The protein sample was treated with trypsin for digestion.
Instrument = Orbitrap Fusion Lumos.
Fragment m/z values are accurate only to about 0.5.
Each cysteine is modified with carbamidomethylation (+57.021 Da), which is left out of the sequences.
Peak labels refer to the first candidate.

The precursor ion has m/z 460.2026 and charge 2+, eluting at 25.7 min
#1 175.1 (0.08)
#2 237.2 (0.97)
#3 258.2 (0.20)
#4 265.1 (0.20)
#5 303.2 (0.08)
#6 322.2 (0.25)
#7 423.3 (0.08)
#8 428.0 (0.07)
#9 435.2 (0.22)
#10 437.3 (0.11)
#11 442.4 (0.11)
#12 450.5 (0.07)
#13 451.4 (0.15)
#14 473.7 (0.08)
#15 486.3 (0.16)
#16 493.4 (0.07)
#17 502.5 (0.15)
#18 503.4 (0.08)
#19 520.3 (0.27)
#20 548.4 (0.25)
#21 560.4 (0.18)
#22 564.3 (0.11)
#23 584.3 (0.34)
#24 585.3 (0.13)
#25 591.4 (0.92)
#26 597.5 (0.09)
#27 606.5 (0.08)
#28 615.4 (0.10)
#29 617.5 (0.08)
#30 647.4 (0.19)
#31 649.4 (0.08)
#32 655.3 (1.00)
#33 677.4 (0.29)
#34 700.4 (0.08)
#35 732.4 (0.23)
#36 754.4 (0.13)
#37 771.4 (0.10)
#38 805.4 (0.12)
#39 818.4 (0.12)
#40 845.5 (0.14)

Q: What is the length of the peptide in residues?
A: Length: 7 residues.

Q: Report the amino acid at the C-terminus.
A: Arginine (R)

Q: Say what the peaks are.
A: y1 at 175.1, y2 at 322.2, y3 at 437.3, y4 at 584.3, y5 at 655.3, y6 at 818.4, b2 at 265.1, a2 at 237.2, precursor-H2O²⁺ at 451.4, y4 iso1 at 585.3

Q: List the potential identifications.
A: TYAFDM(ox)R
Chance of being right: 99%
Other candidates: none

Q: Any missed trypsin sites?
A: No missed cleavages.

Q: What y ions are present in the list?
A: y1, y2, y3, y4, y5 and y6.

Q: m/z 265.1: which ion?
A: m/z 265.1 is assigned as b2, that is, the first 2 residues (TY), charge 1+.